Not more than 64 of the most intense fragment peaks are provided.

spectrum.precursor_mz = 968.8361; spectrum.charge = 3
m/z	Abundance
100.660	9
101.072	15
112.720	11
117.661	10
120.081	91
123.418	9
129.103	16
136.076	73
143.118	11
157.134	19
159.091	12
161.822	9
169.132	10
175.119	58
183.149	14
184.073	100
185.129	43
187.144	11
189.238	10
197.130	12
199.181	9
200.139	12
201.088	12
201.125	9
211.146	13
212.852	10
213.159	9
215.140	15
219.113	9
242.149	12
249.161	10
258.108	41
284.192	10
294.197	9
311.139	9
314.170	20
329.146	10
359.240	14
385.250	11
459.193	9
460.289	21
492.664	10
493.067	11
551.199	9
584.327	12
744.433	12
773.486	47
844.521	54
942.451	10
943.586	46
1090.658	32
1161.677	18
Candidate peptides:
  IAEITDDFSFAYIQEAFVASLLTIAR (90%)
Modified residues: none; Formula: C135H206N30O41; Precursor mass error: -3.2 ppm; Share of listed intensity explained: 62%; Cleavages seen: 10 of 25; Protein match: ATP-dependent Zn protease (NCU05160, Q7S8H3); Residues: 396-421; Protein's organism: Neurospora crassa; Residues the ladder does not order: I1-A2, I4-E15, S20-L22, I24-A25
Peak labels:
175.119	y1
359.240	y3
460.289	y4
773.486	y7
844.521	y8
943.586	y9
1090.658	y10
1161.677	y11
185.129	b2
314.170	b3
157.134	a2
187.144	IT-CO internal
197.130	IT-H2O internal
201.088	AE internal
215.140	IT internal
219.113	FA internal
242.149	IQ internal
258.108	QE internal
329.146	QEA internal
101.072	imm. Q
120.081	imm. F
136.076	imm. Y

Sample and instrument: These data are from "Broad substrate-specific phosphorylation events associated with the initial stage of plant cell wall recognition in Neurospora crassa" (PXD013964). The analysed material came from Neurospora crassa. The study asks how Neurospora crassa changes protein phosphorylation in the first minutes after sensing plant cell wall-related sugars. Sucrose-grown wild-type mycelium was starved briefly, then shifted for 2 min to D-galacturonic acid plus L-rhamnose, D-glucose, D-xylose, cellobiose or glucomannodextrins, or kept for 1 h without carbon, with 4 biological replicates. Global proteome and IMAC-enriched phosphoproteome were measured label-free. The proteins underwent trypsin digestion. The experiment used Q Exactive as its mass spectrometer.